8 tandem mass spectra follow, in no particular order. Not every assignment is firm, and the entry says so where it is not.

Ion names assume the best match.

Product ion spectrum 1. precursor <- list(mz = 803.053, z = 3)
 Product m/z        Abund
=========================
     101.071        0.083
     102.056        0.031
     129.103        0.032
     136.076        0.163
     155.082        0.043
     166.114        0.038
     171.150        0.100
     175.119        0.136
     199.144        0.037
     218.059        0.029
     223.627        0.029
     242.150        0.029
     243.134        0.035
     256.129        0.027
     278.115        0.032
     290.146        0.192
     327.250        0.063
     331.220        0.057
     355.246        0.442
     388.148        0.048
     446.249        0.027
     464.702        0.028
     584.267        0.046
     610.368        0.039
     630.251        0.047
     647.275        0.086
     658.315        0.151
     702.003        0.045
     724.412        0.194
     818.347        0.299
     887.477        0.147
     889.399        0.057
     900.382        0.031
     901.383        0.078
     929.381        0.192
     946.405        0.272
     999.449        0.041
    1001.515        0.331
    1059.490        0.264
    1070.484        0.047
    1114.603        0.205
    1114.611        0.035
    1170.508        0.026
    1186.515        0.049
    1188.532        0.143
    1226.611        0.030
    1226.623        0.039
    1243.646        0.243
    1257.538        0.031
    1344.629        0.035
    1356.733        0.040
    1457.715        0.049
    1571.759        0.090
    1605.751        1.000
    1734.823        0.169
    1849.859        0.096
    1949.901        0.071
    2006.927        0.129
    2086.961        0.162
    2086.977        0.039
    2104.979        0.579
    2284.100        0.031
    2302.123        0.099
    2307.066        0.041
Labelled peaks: {"Q immonium": 101.071, "E immonium": 102.056, "Y immonium": 136.076, "y(1)": 175.119, "internal PGT": 256.129, "y(2)": 290.146, "a(3)": 327.250, "b(3)": 355.246, "y(3)-NH3": 388.148, "b(6)": 610.368, "internal PGTNYN": 647.275, "b(7)": 724.412, "b(8)": 887.477, "b(9)": 1001.515, "b(10)": 1114.603, "b(11)-NH3": 1226.611, "b(11)": 1243.646, "b(12)": 1356.733}
Peptide matches:
* RVVPGTNYNLEIQC[+57.0215]GM[+57.0215]IDDR (confidence 0.70)

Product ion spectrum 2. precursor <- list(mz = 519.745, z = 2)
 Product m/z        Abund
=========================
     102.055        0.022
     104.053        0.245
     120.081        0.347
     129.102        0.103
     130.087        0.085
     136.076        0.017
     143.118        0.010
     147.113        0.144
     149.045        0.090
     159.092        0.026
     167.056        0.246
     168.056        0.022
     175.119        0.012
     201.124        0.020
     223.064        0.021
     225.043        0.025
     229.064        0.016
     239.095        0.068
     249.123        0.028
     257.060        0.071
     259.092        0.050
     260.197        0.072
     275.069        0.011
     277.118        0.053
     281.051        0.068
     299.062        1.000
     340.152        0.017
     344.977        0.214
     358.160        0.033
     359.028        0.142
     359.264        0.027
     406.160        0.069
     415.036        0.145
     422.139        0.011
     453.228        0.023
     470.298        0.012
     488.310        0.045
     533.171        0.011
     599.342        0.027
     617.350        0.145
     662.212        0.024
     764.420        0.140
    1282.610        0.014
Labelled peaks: {"E immonium": 102.055, "M immonium": 104.053, "F immonium": 120.081, "y(1)-H2O": 129.102, "y(1)-NH3": 130.087, "y(1)": 147.113, "b(2)-H2O": 257.060, "y(2)": 260.197, "b(2)": 275.069, "internal EEV-H2O": 340.152, "internal EEV": 358.160, "y(3)": 359.264, "internal FEE": 406.160, "b(3)": 422.139, "y(4)-H2O": 470.298, "y(4)": 488.310, "b(4)-H2O": 533.171, "y(5)-H2O": 599.342, "y(5)": 617.350, "b(5)-H2O": 662.212, "y(6)": 764.420}
Peptide matches:
* [+27.9949]-DMFEEVLK (confidence 0.85)

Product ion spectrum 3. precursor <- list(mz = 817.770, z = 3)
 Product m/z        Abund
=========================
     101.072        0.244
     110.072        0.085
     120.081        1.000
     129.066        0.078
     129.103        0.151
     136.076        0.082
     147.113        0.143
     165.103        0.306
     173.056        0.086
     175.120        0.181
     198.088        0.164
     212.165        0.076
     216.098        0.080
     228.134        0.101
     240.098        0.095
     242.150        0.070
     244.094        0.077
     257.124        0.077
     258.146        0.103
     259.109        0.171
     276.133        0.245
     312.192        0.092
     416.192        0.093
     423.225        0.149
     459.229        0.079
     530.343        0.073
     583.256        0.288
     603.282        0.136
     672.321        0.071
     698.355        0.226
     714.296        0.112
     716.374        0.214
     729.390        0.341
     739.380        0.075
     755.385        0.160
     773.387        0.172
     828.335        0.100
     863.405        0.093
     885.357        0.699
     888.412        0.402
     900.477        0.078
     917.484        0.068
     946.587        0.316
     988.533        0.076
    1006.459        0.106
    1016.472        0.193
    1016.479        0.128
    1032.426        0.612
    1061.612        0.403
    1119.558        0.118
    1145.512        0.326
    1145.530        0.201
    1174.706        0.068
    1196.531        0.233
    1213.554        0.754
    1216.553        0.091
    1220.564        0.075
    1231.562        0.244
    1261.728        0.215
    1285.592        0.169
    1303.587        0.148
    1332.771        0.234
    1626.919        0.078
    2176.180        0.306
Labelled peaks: {"Q immonium": 101.072, "F immonium": 120.081, "y(1)": 175.120, "b(2)-NH3": 259.109, "b(2)": 276.133, "b(4)-H2O": 416.192, "y(4)": 530.343, "y(8)": 946.587, "b(10)": 1006.459, "y(9)": 1061.612, "b(11)": 1119.558, "y(10)": 1174.706, "y(11)": 1261.728, "y(12)": 1332.771, "y(15)-H2O": 1626.919, "y(21)": 2176.180}
Peptide matches:
* FQSASSAQQAIASLN[+0.9840]GFVILNKR (confidence 0.90)

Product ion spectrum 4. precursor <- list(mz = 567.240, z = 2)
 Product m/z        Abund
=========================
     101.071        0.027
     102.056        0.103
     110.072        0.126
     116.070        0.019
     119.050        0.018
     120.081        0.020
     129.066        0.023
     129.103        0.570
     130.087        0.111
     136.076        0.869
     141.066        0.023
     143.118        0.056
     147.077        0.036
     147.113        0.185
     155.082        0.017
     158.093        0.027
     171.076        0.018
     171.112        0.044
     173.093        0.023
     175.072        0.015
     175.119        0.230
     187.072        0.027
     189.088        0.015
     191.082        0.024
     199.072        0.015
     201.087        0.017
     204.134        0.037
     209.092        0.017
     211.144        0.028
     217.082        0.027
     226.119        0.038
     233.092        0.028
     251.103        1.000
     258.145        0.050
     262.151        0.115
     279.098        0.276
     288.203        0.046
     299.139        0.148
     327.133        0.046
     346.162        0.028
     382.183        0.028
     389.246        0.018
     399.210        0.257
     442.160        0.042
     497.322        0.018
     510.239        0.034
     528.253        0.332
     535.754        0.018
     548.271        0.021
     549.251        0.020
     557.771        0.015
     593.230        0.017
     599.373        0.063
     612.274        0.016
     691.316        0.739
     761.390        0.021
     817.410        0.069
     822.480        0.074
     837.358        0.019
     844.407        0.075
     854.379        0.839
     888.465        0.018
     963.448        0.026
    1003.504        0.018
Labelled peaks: {"E immonium": 102.056, "H immonium": 110.072, "Y immonium": 136.076, "y(1)-NH3": 158.093, "y(1)": 175.119, "a(2)": 251.103, "y(2)": 262.151, "b(2)": 279.098, "internal YY-CO": 299.139, "internal YY": 327.133, "y(5)++": 346.162, "y(3)-NH3": 382.183, "y(3)": 399.210, "b(3)": 442.160, "y(4)-H2O": 510.239, "y(4)": 528.253, "y(5)": 691.316, "y(6)-NH3": 837.358, "y(6)": 854.379}
Peptide matches:
* DYYYEHSR with an M+1 precursor (confidence 0.99)

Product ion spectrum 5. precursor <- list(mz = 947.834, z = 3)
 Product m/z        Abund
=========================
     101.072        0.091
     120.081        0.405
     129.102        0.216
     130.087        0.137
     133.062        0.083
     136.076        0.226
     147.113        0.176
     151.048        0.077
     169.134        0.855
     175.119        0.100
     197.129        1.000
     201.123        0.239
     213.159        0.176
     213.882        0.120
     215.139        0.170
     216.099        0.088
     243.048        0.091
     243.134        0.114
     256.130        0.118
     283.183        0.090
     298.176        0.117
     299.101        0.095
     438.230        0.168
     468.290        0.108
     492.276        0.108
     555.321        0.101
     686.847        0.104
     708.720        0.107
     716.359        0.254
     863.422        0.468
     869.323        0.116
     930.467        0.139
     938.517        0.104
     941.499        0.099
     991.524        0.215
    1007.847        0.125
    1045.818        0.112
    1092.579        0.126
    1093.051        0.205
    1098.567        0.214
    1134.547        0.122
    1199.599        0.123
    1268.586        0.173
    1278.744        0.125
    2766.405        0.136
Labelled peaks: {"Q immonium": 101.072, "F immonium": 120.081, "y(1)-H2O": 129.102, "y(1)-NH3": 130.087, "y(1)": 147.113, "a(2)": 169.134, "b(2)": 197.129, "internal SI": 201.123, "internal VL": 213.159, "internal SQ": 216.099, "y(13)++": 686.847, "y(7)": 716.359, "y(8)": 863.422, "precursor-H2O+++": 941.499, "y(22)++": 1092.579, "y(24)++": 1199.599, "b(13)-H2O": 1278.744}
Peptide matches:
* VPVFDVVLLGLGSDGHTASIFPGSQAEK with an M+1 precursor (confidence 0.90)

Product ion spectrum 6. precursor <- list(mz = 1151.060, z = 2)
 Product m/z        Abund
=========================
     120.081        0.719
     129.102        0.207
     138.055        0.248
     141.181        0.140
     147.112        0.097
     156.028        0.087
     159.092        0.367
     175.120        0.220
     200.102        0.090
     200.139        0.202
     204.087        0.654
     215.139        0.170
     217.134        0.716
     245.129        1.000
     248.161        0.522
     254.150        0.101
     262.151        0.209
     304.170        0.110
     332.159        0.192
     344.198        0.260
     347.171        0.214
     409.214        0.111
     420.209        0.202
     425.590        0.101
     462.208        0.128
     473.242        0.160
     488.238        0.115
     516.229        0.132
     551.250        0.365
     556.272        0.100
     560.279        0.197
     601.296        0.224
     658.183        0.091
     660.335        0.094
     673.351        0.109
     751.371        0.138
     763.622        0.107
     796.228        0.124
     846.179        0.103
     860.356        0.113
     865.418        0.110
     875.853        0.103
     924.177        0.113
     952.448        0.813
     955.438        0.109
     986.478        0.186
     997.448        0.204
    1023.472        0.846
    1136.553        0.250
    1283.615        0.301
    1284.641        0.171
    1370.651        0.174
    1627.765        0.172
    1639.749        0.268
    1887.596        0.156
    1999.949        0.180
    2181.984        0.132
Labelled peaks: {"F immonium": 120.081, "y(1)-H2O": 129.102, "y(1)": 147.112, "a(2)": 215.139, "y(2)": 248.161, "internal SPF": 332.159, "internal PFV": 344.198, "b(4)-H2O": 409.214, "y(4)": 420.209, "internal PFVE": 473.242, "y(5)": 551.250, "b(5)-H2O": 556.272, "y(11)-NH3++": 560.279, "internal PFVEQ": 601.296, "b(6)": 673.351, "y(7)": 751.371, "y(8)": 865.418, "y(9)": 952.448, "y(10)": 1023.472, "y(11)": 1136.553, "y(12)": 1283.615, "y(13)": 1370.651, "y(15)": 1627.765}
Peptide matches:
* ELSPFVEQSFIASNSLMGDTK with an M+1 precursor (confidence 0.99)

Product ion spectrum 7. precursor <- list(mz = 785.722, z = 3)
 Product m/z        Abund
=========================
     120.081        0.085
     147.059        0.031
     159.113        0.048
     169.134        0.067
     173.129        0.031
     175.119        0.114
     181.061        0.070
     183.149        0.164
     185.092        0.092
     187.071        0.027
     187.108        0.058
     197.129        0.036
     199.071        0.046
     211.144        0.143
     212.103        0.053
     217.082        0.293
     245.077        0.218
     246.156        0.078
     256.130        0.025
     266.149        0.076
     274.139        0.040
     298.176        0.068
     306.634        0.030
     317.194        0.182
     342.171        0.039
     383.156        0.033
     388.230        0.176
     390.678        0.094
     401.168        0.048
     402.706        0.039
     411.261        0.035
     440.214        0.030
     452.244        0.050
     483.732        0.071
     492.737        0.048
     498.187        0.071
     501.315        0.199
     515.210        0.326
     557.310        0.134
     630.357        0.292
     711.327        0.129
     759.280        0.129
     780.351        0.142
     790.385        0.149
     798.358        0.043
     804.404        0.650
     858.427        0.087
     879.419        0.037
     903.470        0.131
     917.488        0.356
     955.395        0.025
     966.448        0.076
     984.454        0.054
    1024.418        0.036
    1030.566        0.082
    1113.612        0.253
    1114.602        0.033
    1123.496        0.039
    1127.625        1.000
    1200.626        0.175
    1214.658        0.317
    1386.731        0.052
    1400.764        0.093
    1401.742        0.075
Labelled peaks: {"internal VS-CO": 159.113, "internal PV-CO": 169.134, "y(1)": 175.119, "internal PL-CO": 183.149, "internal PS": 185.092, "internal VS": 187.108, "internal PV": 197.129, "internal PL": 211.144, "internal NP": 212.103, "a(2)": 217.082, "b(2)": 245.077, "y(2)": 246.156, "internal SVS-H2O": 256.130, "internal SVS": 274.139, "internal SPL": 298.176, "y(3)": 317.194, "y(4)": 388.230, "internal EPSS": 401.168, "y(7)++": 402.706, "internal SPLL": 411.261, "internal ENPV": 440.214, "b(5)-H2O": 498.187, "y(5)": 501.315, "internal PSSEN": 515.210, "y(6)": 630.357, "b(7)": 759.280, "y(7)": 804.404, "y(8)": 917.488, "b(9)": 955.395, "b(10)-H2O": 1024.418, "y(9)": 1030.566, "b(11)-H2O": 1123.496, "y(10)": 1127.625, "y(11)": 1214.658, "y(13)": 1400.764}
Peptide matches:
* DEPSSENPVSVSPLLC[+71.0371]ELAAAR (confidence 0.90)

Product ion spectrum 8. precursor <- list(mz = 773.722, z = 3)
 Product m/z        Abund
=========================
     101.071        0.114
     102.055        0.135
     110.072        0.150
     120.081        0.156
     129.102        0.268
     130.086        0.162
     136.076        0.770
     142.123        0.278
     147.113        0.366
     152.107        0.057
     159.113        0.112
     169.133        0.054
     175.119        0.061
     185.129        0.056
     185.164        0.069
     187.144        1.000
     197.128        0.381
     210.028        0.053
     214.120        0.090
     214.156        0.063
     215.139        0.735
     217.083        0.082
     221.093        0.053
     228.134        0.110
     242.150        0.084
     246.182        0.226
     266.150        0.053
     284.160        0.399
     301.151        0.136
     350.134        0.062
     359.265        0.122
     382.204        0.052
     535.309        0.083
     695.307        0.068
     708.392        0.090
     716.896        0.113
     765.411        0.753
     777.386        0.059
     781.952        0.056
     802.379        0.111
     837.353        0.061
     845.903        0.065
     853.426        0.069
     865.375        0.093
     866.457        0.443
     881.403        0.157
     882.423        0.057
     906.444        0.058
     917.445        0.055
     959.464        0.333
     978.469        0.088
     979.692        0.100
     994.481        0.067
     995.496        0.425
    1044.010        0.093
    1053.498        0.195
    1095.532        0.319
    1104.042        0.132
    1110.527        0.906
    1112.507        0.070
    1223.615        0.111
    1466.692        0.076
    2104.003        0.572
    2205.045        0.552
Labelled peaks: {"E immonium": 102.055, "H immonium": 110.072, "y(1)-H2O": 129.102, "y(1)-NH3": 130.086, "Y immonium": 136.076, "y(1)": 147.113, "a(2)": 187.144, "b(2)-H2O": 197.128, "internal VN": 214.120, "b(2)": 215.139, "internal GY": 221.093, "internal NL": 228.134, "y(2)": 246.182, "b(3)-H2O": 284.160, "internal SVN": 301.151, "internal GYE": 350.134, "y(3)": 359.265, "y(6)": 708.392, "y(7)": 765.411, "b(14)++": 777.386, "y(14)++": 802.379, "y(15)++": 845.903, "y(8)": 866.457, "y(17)++": 959.464, "y(9)-NH3": 978.469, "y(9)": 995.496, "y(19)-NH3++": 1044.010, "b(10)": 1095.532, "y(10)": 1110.527, "y(11)": 1223.615, "y(13)": 1466.692, "y(19)": 2104.003, "y(20)": 2205.045}
Peptide matches:
* ITSVNLSHNEIDETGGYELVK with an M+1 precursor (confidence 0.99)

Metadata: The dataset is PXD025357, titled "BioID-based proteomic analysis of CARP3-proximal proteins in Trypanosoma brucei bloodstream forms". Organism: Trypanosoma brucei. The enzyme used for digestion was trypsin. Measurements were performed with Q Exactive as the instrument. Where isotope peaks gave a fragment's charge, it was converted to its singly charged m/z.